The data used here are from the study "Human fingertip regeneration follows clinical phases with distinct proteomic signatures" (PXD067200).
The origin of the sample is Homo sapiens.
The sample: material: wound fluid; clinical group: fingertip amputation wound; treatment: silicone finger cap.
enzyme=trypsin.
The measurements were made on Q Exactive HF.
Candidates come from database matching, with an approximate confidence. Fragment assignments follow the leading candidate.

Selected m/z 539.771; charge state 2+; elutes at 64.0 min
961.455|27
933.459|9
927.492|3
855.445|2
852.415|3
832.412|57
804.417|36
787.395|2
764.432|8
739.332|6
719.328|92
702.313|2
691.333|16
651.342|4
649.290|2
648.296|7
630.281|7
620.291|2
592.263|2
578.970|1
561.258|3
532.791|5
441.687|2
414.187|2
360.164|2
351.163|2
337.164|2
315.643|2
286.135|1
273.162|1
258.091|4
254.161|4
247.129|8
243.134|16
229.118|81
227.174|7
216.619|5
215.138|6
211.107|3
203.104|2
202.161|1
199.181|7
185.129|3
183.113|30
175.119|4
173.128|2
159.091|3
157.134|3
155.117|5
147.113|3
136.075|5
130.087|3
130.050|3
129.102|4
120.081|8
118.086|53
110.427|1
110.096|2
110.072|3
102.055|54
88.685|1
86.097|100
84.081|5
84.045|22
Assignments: y1 +V at 118.086, y2 +E at 247.129, b2 +RP at 254.161, b3 +C[Carbamidomethyl] at 414.187, b4 +F at 561.258, b5 +S at 648.296, b6 +A at 719.328, b6^2 at 360.164, b7 +L at 832.412, b8 +E at 961.455, y2-18 at 229.118, b5-18 at 630.281, b5-18^2 at 315.643, b6-18^2 at 351.163, a6 at 691.333, a7 at 804.417, a8 at 933.459, int(AL-28) at 157.134, int(AL) at 185.129, int(LE-28) at 215.138, int(LE) at 243.134, int(PC[Carbamidomethyl]) at 258.091, imm E-18 at 84.045, imm L/I at 86.097, imm E at 102.055, imm F at 120.081
Top hit: RPC[Carbamidomethyl]FSALEV
How sure: 0.99
Alternatives: none in contention
Explained intensity: 81% | Backbone bonds with an ion: 7 of 8 | From protein: Albumin (ALB, P02768) | Measured neutral mass: 1077.527 Da | Specificity: one end was not made by the enzyme | Residues whose order the peaks leave open: R1-P2